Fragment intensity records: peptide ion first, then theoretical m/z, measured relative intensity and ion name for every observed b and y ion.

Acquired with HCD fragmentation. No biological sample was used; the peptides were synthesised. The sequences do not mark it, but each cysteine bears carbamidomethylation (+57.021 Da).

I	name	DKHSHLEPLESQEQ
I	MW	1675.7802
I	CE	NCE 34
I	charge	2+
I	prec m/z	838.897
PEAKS
847.406|100 "b7"
147.076|53 "y1"
830.389|44 "y7"
718.363|38 "b6"
1186.585|27 "b10"
593.796|26 "b10++"
605.279|23 "b5"
276.119|21 "y2"
701.341|19 "b12++"
1057.542|19 "b9"
637.312|16 "b11++"
472.733|15 "b8++"
529.275|13 "b9++"
468.220|12 "b4"
765.863|11 "b13++"
244.129|10 "b2"
424.206|10 "b7++"
381.188|9 "b3"
491.210|8 "y4"
404.178|7 "y3"
1273.617|7 "b11"
944.458|6 "b8"
1401.676|6 "b12"
959.432|3 "y8"

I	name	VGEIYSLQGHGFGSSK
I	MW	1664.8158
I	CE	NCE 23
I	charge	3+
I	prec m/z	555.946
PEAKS
634.307|100 "y12++"
783.881|73 "y15++"
552.775|40 "y11++"
690.849|40 "y13++"
286.140|38 "b3"
755.370|27 "y14++"
157.097|25 "b2"
399.224|14 "b4"
509.259|10 "y10++"
776.369|5 "y8"
452.717|5 "y9++"
582.288|4 "y6"
562.287|3 "b5"
388.688|3 "y8++"
904.427|2 "y9"
263.137|2 "y5++"
147.113|2 "y1"
649.319|2 "b6"
719.347|2 "y7"
1104.543|2 "y11"
378.198|2 "y4"
234.145|1 "y2"
525.267|1 "y5"
542.775|1 "b10++"
360.177|1 "y7++"
1017.511|1 "y10"
571.285|1 "b11++"
321.177|1 "y3"

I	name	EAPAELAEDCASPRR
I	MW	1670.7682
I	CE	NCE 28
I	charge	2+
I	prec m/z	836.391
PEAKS
771.870|100 "y14++"
736.352|100 "y13++"
746.373|95 "y6"
587.785|41 "y10++"
926.410|26 "b9"
175.119|22 "y1"
861.400|20 "y7"
611.304|20 "b6"
298.140|16 "b3"
1497.664|15 "b14"
682.341|12 "b7"
1061.479|10 "y9"
811.383|8 "b8"
498.219|8 "b5"
652.307|7 "y11++"
428.273|7 "y3"
201.087|6 "b2"
431.203|6 "y7++"
531.243|5 "y9++"
990.442|5 "y8"
1174.563|4 "y10"
515.305|4 "y4"
586.342|3 "y5"
1086.441|3 "b10"
687.825|2 "y12++"

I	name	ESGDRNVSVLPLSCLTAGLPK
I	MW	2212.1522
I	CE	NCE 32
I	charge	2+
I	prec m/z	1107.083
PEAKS
244.166|100 "y2"
1057.527|80 "b10"
1156.639|20 "y11"
944.443|20 "b9"
1970.001|17 "b19"
1267.664|16 "b12"
414.271|14 "y4"
147.113|14 "y1"
913.022|13 "y17++"
928.962|11 "b18++"
1269.724|9 "y12"
485.308|8 "y5"
946.503|8 "y9"
1354.696|8 "b13"
758.343|7 "b7"
1856.917|6 "b18"
357.250|6 "y3"
217.082|5 "b2"
586.356|5 "y6"

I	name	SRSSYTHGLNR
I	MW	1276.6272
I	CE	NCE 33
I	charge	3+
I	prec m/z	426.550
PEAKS
459.267|100 "y4"
298.667|33 "y5++"
682.315|28 "b6"
596.326|25 "y5"
581.268|25 "b5"
418.204|16 "b4"
175.119|15 "y1"
402.246|10 "y3"
438.702|7 "b8++"
410.191|6 "b7++"
289.162|5 "y2"
697.374|5 "y6"
349.191|4 "y6++"
517.754|3 "y9++"
244.140|3 "b2"
474.238|2 "y8++"
495.244|2 "b9++"
331.172|1 "b3"
552.265|1 "b10++"
341.661|1 "b6++"

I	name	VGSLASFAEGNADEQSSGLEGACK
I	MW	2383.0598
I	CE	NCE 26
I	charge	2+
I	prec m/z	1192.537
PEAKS
1522.644|100 "y15"
1722.724|74 "y17"
1651.686|69 "y16"
435.202|62 "y4"
908.414|55 "y9"
1280.542|53 "y12"
1351.579|48 "y13"
821.382|42 "y8"
564.245|41 "y5"
734.350|40 "y7"
307.143|33 "y2"
1465.622|31 "y14"
1165.515|30 "y11"
1036.473|28 "y10"
1869.792|16 "y18"
1956.824|15 "y19"
1033.495|14 "b11"
862.430|14 "b9"
733.388|10 "b8"
428.250|10 "b5"
515.282|10 "b6"

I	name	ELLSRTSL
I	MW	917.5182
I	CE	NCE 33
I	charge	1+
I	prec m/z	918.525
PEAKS
243.134|100 "b2"
599.351|97 "b5"
789.483|94 "y7"
787.431|60 "b7"
356.218|28 "b3"
676.399|26 "y6"
700.399|24 "b6"
563.315|23 "y5"
476.283|15 "y4"
320.182|14 "y3"
443.250|11 "b4"
219.134|6 "y2"

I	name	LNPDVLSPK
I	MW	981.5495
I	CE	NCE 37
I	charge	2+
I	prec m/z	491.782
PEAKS
244.166|100 "y2"
331.198|84 "y3"
755.430|72 "y7"
378.219|53 "y7++"
228.134|47 "b2"
658.377|43 "y6"
543.350|39 "y5"
444.282|23 "y4"
147.113|19 "y1"
869.473|3 "y8"
539.282|1 "b5"
325.187|1 "b3"

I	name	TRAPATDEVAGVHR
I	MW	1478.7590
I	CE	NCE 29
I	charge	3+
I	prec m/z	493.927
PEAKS
539.305|100 "y5"
842.400|66 "b8"
468.268|61 "y4"
421.704|30 "b8++"
713.358|26 "b7"
270.156|20 "y5++"
638.373|18 "y6"
497.283|15 "b5"
471.238|15 "b9++"
598.331|12 "b6"
357.182|11 "b7++"
319.690|9 "y6++"
175.119|9 "y1"
941.469|9 "b9"
312.178|6 "y2"
767.416|6 "y7"
234.638|5 "y4++"
411.246|5 "y3"
506.757|4 "b10++"
882.443|4 "y8"
441.725|4 "y8++"
329.193|4 "b3"
384.212|4 "y7++"
653.331|3 "b13++"
535.267|3 "b11++"
1012.506|2 "b10"
611.812|2 "y12++"
1069.527|2 "b11"
206.127|2 "y3++"
156.593|2 "y2++"
258.156|2 "b2"
299.669|2 "b6++"

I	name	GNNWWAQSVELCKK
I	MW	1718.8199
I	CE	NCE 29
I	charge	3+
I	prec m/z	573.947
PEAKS
624.824|100 "y10++"
531.784|85 "y9++"
863.466|62 "y7"
677.365|59 "y5"
172.072|41 "b2"
1062.561|37 "y9"
717.864|37 "y11++"
548.323|26 "y4"
774.885|25 "y12++"
776.433|24 "y6"
991.524|22 "y8"
496.266|17 "y8++"
286.115|17 "b3"
435.238|16 "y3"
147.113|15 "y1"
432.236|14 "y7++"
1248.641|12 "y10"
388.720|8 "y6++"
275.208|8 "y2"
472.194|6 "b4"

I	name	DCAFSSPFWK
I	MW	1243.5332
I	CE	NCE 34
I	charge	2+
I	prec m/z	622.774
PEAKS
147.113|100 "y1"
577.313|70 "y4"
276.065|58 "b2"
898.446|48 "y7"
751.377|41 "y6"
969.483|37 "y8"
347.102|28 "b3"
333.192|25 "y2"
664.345|20 "y5"
480.261|13 "y3"